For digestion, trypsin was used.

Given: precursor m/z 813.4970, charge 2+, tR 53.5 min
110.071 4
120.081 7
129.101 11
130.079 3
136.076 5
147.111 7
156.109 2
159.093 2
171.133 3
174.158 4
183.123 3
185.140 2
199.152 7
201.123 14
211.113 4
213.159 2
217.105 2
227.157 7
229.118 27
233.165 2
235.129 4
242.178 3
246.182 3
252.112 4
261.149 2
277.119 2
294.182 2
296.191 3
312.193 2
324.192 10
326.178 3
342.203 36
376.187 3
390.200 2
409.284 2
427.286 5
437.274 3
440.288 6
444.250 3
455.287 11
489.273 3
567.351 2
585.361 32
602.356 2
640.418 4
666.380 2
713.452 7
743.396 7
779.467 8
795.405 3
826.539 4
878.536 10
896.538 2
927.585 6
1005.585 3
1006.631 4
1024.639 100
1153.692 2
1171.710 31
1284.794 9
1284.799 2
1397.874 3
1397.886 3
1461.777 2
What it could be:
* EVLLFPTLKPEIVK	almost certain
Modified residues: none
Molecular formula: C79H132N16O20
Error: -0.6 ppm
Bonds covered: 10 of 13
Neutral mass: 1624.979 Da
Matched peaks: 1024.64 y9; 342.20 b3; 585.36 y5; 1171.71 y10; 229.12 b2; 201.12 a2; 129.10 y1-H2O; 455.29 b4; 324.19 b3-H2O; 1284.79 y11; 120.08 imm. F; 713.45 y6; 147.11 y1; 927.59 y8; 440.29 internal-PTLK; 826.54 y7; 1006.63 y9-H2O; 1397.87 y12; 246.18 y2; 437.27 b4-H2O; 567.35 y5-H2O; 666.38 internal-PTLKPE; 602.36 b5; 294.18 internal-PTL-H2O; 1153.69 y10-H2O; 312.19 internal-PTL; 213.16 internal-VL